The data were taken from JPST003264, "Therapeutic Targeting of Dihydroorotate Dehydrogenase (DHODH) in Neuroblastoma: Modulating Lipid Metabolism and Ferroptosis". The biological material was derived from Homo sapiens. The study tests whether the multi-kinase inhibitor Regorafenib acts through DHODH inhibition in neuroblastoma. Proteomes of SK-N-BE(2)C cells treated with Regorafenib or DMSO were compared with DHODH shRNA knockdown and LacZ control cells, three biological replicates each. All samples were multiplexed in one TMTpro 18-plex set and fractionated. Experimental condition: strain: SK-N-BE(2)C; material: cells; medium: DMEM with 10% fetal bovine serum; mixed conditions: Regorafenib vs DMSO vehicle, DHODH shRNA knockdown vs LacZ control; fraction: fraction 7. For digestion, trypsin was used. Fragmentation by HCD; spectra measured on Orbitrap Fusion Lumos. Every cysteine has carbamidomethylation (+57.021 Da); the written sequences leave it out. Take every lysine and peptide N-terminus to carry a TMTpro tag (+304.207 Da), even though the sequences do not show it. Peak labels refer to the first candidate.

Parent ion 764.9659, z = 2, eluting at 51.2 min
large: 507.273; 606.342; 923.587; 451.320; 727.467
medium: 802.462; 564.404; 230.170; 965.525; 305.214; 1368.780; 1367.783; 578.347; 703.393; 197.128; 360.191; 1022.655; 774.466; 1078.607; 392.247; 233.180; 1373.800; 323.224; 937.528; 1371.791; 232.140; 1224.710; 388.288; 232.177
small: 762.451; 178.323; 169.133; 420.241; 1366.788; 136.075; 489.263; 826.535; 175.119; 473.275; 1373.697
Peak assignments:
* 451.320 = y1 +K
* 564.404 = y2 +L
* 727.467 = y3 +Y
* 826.535 = y4 +V
* 923.587 = y5 +P
* 1022.655 = y6 +V
* 392.247 = b1 +S
* 507.273 = b2 +D
* 606.342 = b3 +V
* 703.393 = b4 +P
* 802.462 = b5 +V
* 965.525 = b6 +Y
* 1078.607 = b7 +L
* 489.263 = b2-H2O
* 578.347 = a3
* 774.466 = a5
* 937.528 = a6
* 169.133 = int(VP-CO)
* 197.128 = int(VP)
* 360.191 = int(PVY)
* 473.275 = int(PVYL)
* 136.075 = immonium Y
* 305.214 = cleaved tag
Rank 1: SDVPVYLK (99%)
Modifications: only the fixed ones
Molecular formula: C59[13C]14H119N11[15N]4O19
Monoisotopic mass: 1527.9158 Da
Matched intensity: 80%
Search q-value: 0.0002
Protein: Centrosomal protein of 170 kDa (CEP170, Q5SW79)
Location: 359-366
Observed mass: 1527.917 Da
Order taken from the database: none